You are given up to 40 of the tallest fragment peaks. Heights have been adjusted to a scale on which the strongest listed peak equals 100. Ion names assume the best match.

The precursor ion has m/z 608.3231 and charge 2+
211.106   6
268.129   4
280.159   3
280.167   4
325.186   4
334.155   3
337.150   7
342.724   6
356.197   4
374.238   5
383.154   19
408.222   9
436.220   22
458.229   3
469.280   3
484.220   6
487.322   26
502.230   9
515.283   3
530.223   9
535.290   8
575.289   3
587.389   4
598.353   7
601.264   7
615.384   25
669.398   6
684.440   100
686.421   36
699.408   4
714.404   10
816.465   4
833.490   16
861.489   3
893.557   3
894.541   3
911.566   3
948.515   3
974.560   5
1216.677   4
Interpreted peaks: 374.24 -> y3, 487.32 -> y4, 615.38 -> y5, 686.42 -> y6, 833.49 -> y7, 948.52 -> y8, 211.11 -> b2, 268.13 -> b3, 383.15 -> b4, 530.22 -> b5, 601.26 -> b6, 598.35 -> y5-NH3, 669.40 -> y6-NH3, 816.47 -> y7-NH3, 502.23 -> a5
Best hit: LN[-17.0265]GDFAQLNLK [75%] / other [25%]

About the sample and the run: Organism(s): Mus musculus. Recorded for this sample: material: bone marrow myeloma cells; treatment: immunoprecipitation with anti-YBX1 antibody; extract: YBX1 immunoprecipitate, in-gel trypsin digest. Peptides were produced with trypsin as the protease. Instrument: Q Exactive HF (fragmentation by CID).